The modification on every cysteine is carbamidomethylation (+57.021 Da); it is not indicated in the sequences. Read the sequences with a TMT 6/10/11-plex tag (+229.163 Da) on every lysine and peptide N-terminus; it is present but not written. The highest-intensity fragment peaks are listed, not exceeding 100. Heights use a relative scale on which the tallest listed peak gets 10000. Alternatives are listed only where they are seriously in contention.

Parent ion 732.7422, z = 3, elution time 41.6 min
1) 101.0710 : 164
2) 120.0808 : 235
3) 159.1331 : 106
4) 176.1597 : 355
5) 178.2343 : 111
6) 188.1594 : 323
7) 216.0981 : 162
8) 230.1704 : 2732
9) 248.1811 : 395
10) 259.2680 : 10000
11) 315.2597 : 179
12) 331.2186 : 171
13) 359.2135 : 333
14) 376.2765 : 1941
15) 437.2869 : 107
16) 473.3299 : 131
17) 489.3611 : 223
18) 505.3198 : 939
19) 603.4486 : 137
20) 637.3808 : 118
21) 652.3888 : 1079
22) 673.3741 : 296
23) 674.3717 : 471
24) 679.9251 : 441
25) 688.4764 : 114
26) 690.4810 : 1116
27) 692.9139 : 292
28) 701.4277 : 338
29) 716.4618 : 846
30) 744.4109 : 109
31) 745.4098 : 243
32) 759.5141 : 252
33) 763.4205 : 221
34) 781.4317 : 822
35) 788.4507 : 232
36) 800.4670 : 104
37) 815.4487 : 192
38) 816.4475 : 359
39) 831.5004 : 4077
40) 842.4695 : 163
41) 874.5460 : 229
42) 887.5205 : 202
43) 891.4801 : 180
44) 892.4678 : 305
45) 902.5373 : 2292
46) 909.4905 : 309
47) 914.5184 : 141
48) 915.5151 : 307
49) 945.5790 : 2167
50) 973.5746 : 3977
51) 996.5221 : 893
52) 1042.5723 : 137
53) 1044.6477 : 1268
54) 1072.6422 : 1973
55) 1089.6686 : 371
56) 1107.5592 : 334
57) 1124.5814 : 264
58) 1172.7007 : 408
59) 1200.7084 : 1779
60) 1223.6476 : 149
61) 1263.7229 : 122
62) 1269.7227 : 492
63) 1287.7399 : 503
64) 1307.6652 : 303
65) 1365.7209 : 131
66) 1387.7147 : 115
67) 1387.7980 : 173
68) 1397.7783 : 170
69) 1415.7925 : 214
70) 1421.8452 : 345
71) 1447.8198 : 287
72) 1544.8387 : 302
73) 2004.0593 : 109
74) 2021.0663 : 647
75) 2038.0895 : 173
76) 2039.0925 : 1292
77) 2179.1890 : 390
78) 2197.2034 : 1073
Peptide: EKDAAVQSQEFEK
Probability: 0.99
Modified residues: only the fixed ones | Chemical formula: C88[13C]12H161N20[15N]3O31 | Calculated monoisotopic mass: 2195.2042 Da | Explained intensity: 57% | Bond coverage: 11 of 12
Ions assigned:
mz,ion
376.28,y1
505.32,y2
652.39,y3
781.43,y4
909.49,y5
996.52,y6
1124.58,y7
1223.65,y8
1365.72,y10
359.21,b1
831.50,b3
902.54,b4
973.57,b5
1072.64,b6
1200.71,b7
1287.74,b8
1415.79,b9
1544.84,b10
763.42,y4-H2O
891.48,y5-H2O
892.47,y5-NH3
1107.56,y7-NH3
1269.72,b8-H2O
1397.78,b9-H2O
331.22,a1
688.48,a2
874.55,a4
945.58,a5
1044.65,a6
1172.70,a7
1387.80,a9
216.10,int. QS
101.07,Imm-Q
120.08,Imm-F
230.17,cleaved tag

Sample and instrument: The sample derives from Bacillus subtilis PY79. Conditions of this sample: strain: PY79; material: mature spores; extract: high pH reversed-phase peptide fraction; fraction: 3. Digestion of the proteins employed trypsin. The instrument in this experiment was Orbitrap Fusion.